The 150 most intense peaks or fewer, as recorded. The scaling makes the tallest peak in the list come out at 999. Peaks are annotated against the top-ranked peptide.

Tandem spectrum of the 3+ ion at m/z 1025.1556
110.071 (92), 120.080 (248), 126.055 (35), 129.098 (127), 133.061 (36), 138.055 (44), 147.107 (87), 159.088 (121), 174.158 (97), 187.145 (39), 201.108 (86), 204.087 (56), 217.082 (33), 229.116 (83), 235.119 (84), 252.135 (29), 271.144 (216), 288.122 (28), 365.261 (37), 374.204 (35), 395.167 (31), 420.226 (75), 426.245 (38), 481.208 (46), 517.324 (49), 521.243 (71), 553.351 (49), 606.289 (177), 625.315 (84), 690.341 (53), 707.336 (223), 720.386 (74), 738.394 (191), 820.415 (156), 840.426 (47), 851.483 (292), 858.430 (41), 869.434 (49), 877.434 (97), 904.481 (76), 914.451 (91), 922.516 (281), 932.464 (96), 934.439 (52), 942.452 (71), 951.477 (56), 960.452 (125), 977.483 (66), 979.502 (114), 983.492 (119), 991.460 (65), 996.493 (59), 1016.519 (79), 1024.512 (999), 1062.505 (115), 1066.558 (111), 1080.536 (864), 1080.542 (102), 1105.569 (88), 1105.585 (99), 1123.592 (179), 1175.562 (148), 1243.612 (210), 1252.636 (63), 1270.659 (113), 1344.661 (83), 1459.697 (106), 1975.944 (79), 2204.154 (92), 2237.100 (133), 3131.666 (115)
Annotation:
420.226 y3
606.289 y5
707.336 y6
820.415 y7
983.492 y8
1080.536 y9
1243.612 y10
1344.661 y11
1459.697 y12
235.119 b2
625.315 b5
738.394 b6
851.483 b7
426.245 b7²⁺
922.516 b8
1066.558 b10
1123.592 b11
1270.659 b12
1062.505 y9-H2O
720.386 b6-H2O
1105.585 b11-H2O
1252.636 b12-H2O
1975.944 b19-H2O
1175.562 b22-NH3²⁺
217.082 internal DT
288.122 internal SAE
110.071 Imm-H
120.080 Imm-F
Peptide matches: {"HPNIYLIAGSGFGSAEDTYPYLTGEWSK": "99%"}
Modifications: none | Elemental formula: C142H201N33O44 | Calculated monoisotopic mass: 3072.4505 Da | Precursor mass error: -1.8 ppm | Intensity explained: 51% | Cleavages seen: 17 of 27 | Measured neutral mass: 3072.445 Da | Order not shown by the fragments: H1-P2, N3-Y5, G9-S10, G13-E16, G24-E25, W26-K28

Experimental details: Protease for the digest: trypsin.